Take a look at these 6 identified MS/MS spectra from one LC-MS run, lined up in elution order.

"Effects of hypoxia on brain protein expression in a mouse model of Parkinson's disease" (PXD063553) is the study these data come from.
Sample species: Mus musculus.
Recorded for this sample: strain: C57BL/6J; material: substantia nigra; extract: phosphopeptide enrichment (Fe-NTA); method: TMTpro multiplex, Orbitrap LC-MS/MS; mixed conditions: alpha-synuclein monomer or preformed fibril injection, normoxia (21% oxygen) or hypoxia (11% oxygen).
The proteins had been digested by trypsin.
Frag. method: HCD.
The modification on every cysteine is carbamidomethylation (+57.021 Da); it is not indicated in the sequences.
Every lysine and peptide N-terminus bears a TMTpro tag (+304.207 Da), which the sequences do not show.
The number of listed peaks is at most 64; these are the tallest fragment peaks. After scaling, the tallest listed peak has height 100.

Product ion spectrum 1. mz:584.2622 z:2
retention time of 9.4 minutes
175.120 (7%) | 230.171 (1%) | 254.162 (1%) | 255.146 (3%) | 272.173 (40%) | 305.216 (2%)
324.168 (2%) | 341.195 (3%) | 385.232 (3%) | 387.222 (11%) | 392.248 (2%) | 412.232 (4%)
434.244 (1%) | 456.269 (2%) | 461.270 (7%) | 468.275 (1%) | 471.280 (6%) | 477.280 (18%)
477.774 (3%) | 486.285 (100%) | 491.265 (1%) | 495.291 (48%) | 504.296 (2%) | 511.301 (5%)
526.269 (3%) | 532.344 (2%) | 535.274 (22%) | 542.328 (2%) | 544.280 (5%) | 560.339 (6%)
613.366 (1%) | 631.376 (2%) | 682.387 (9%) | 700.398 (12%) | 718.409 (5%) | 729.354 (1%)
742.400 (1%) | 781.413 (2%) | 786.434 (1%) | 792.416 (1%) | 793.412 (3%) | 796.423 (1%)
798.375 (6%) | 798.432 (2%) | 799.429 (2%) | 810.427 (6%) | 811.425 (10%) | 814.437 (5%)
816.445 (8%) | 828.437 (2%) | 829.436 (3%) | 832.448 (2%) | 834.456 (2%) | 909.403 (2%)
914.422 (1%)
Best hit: SS[+79.9663]VAS[+79.9663]PR
Confidence in the match: 95%
Calculated mass: 1166.5059 Da
Labelled peaks: 175.120 y1 +R, 272.173 y2 +P, 392.248 b1 +S, 729.354 b4 +S[+79.9663]VA, 254.162 y2-18, 255.146 y2-17, 341.195 y3-98, 412.232 y4-98, 511.301 y5-98, 461.270 b2-98, 560.339 b3-98, 631.376 b4-98, 798.375 b5-98, 535.274 precursor-98^2+, 305.216 cleaved tag

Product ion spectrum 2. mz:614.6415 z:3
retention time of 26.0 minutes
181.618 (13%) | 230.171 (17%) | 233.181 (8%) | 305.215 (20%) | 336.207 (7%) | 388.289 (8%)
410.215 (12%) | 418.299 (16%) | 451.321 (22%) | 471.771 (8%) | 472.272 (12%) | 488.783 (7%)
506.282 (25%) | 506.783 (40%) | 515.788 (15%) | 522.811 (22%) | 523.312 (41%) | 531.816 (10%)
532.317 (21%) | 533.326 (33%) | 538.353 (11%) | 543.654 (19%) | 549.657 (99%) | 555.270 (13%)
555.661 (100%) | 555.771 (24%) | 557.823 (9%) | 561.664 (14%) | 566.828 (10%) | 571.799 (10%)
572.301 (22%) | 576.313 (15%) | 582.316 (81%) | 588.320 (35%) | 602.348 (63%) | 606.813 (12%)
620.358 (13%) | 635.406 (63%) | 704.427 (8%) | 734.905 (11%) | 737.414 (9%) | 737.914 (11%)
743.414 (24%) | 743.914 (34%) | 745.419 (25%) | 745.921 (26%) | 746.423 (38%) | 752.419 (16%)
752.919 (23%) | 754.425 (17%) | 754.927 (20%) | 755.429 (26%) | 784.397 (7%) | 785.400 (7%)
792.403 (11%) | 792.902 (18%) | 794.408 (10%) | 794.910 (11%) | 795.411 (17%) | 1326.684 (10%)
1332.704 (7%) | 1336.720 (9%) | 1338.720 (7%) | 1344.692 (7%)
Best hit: LDS[+79.9663]PSRS[+79.9663]PSK
Confidence in the match: 98%
Calculated mass: 1840.8982 Da
Labelled peaks: 451.321 y1 +K, 538.353 y2 +S, 635.406 y3 +P, 571.799 y7^2+, 418.299 b1 +L, 533.326 b2 +D, 704.427 y4-98, 784.397 y4-18, 522.811 y7-98^2+, 602.348 b3-98, 471.771 b6-98^2+, 555.270 b7-98^2+, 305.215 cleaved tag

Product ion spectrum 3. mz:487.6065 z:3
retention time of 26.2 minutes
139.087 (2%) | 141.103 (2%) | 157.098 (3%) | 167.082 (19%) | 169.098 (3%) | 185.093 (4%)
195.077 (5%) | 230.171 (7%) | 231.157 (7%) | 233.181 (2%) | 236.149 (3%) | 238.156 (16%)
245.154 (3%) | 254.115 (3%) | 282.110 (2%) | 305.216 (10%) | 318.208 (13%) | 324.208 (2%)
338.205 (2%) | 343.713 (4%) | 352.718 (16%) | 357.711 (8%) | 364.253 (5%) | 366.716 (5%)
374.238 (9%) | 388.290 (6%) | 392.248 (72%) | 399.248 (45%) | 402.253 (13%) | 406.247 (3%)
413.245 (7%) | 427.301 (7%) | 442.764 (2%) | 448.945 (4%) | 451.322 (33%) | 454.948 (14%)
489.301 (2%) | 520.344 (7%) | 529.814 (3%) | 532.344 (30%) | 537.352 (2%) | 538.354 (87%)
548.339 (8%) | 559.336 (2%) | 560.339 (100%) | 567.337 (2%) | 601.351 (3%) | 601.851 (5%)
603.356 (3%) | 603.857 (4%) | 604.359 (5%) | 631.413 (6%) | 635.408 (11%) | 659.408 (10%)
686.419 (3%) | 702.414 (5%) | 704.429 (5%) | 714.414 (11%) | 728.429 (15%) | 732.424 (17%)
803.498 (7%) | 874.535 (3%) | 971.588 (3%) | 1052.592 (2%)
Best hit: SPAVS[+79.9663]PSK
Confidence in the match: 99%
Calculated mass: 1459.7933 Da
Labelled peaks: 451.322 y1 +K, 538.354 y2 +S, 635.408 y3 +P, 318.208 y3^2+, 392.248 b1 +S, 489.301 b2 +P, 560.339 b3 +A, 659.408 b4 +V, 520.344 y2-18, 704.429 y4-98, 352.718 y4-98^2+, 803.498 y5-98, 402.253 y5-98^2+, 874.535 y6-98, 971.588 y7-98, 728.429 b5-98, 364.253 a1, 532.344 a3, 631.413 a4, 454.948 precursor-98^3+, 141.103 internal PA-28, 157.098 internal PS-28, 167.082 internal PS-18, 169.098 internal PA, 185.093 internal PS, 305.216 cleaved tag

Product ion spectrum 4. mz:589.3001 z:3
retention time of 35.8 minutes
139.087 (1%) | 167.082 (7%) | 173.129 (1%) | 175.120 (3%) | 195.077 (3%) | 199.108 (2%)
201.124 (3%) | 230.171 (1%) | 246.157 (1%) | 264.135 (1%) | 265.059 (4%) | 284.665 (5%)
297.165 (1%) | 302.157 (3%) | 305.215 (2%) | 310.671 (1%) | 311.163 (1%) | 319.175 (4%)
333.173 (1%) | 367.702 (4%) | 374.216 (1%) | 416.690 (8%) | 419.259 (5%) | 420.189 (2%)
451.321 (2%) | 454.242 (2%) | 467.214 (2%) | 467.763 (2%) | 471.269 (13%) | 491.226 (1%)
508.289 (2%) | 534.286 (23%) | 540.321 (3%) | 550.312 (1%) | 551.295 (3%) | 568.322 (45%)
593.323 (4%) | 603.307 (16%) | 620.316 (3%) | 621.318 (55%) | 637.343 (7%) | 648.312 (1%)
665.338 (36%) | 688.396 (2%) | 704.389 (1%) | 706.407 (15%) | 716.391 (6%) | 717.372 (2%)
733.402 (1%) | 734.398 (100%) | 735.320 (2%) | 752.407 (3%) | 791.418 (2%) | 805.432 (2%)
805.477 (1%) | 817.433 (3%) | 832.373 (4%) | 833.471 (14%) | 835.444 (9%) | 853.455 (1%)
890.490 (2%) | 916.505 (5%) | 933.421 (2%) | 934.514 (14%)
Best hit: NDSIVTPS[+79.9663]PPQAR
Confidence in the match: 99%
Calculated mass: 1764.8732 Da
Labelled peaks: 175.120 y1 +R, 246.157 y2 +A, 374.216 y3 +Q, 471.269 y4 +P, 568.322 y5 +P, 284.665 y5^2+, 735.320 y6 +S[+79.9663], 832.373 y7 +P, 416.690 y7^2+, 933.421 y8 +T, 467.214 y8^2+, 419.259 b1 +N, 534.286 b2 +D, 621.318 b3 +S, 734.398 b4 +I, 833.471 b5 +V, 934.514 b6 +T, 454.242 y4-17, 551.295 y5-17, 637.343 y6-98, 319.175 y6-98^2+, 367.702 y7-98^2+, 835.444 y8-98, 467.763 y9-98^2+, 603.307 b3-18, 716.391 b4-18, 717.372 b4-17, 916.505 b6-18, 593.323 a3, 706.407 a4, 805.477 a5, 173.129 internal SI-28, 199.108 internal TP, 201.124 internal SI, 265.059 internal PS[+79.9663], 305.215 cleaved tag

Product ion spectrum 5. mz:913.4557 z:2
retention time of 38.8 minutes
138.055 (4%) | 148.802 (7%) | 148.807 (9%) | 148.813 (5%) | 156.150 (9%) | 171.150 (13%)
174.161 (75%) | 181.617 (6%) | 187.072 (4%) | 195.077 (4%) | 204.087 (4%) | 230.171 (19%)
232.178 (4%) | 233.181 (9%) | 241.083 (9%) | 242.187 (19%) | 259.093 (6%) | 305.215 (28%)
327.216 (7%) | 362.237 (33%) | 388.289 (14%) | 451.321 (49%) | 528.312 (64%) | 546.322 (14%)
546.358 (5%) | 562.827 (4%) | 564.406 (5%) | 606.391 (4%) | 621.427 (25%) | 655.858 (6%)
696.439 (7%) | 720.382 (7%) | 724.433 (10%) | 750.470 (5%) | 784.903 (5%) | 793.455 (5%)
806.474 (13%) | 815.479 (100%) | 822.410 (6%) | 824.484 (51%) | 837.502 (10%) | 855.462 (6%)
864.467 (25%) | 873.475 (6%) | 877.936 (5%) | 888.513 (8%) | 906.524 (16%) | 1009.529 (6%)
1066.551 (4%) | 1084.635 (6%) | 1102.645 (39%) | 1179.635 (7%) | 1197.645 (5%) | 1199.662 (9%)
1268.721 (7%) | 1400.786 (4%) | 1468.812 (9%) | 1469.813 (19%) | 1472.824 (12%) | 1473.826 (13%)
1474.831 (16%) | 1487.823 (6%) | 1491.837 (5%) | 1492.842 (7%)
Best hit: GPS[+79.9663]PVS[+79.9663]SEGIK
Confidence in the match: 95%
Other possibilities: GPS[+79.9663]PVSS[+79.9663]EGIK (confidence 5%)
Calculated mass: 1824.8921 Da
Labelled peaks under the best match: 451.321 y1 +K, 564.406 y2 +I, 621.427 y3 +G, 750.470 y4 +E, 837.502 y5 +S, 362.237 b1 +G, 822.410 b5, 906.524 y6-98, 1102.645 y8-98, 528.312 b3-98, 724.433 b5-98, 864.467 precursor-98^2+, 305.215 cleaved tag

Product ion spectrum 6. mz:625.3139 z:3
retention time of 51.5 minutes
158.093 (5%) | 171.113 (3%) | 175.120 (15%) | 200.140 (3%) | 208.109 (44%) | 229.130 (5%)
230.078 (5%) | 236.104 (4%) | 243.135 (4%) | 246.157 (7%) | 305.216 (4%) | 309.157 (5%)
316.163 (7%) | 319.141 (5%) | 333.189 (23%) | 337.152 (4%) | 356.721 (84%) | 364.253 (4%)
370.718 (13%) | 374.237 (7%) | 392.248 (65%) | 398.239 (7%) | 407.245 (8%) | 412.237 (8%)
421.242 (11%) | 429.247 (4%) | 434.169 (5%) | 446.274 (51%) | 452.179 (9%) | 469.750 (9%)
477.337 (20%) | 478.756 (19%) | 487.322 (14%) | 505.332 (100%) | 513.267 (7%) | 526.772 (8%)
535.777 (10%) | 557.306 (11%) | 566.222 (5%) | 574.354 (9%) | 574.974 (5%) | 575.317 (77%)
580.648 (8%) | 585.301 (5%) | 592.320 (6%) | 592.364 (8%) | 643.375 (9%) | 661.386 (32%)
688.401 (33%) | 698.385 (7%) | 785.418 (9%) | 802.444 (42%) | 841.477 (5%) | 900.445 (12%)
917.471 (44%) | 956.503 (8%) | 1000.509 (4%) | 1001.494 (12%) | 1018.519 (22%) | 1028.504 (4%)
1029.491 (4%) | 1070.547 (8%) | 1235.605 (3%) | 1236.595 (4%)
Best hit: SLSS[+79.9663]PTDNLELSAR
Confidence in the match: 98%
Calculated mass: 1872.9155 Da
Labelled peaks: 175.120 y1 +R, 246.157 y2 +A, 333.189 y3 +S, 446.274 y4 +L, 575.317 y5 +E, 688.401 y6 +L, 802.444 y7 +N, 917.471 y8 +D, 1018.519 y9 +T, 392.248 b1 +S, 505.332 b2 +L, 592.364 b3 +S, 158.093 y1-17, 229.130 y2-17, 316.163 y3-17, 429.247 y4-17, 557.306 y5-18, 785.418 y7-17, 900.445 y8-17, 1000.509 y9-18, 1001.494 y9-17, 487.322 b2-18, 574.354 b3-18, 661.386 b4-98, 364.253 a1, 477.337 a2, 230.078 internal DN, 243.135 internal LE, 305.216 cleaved tag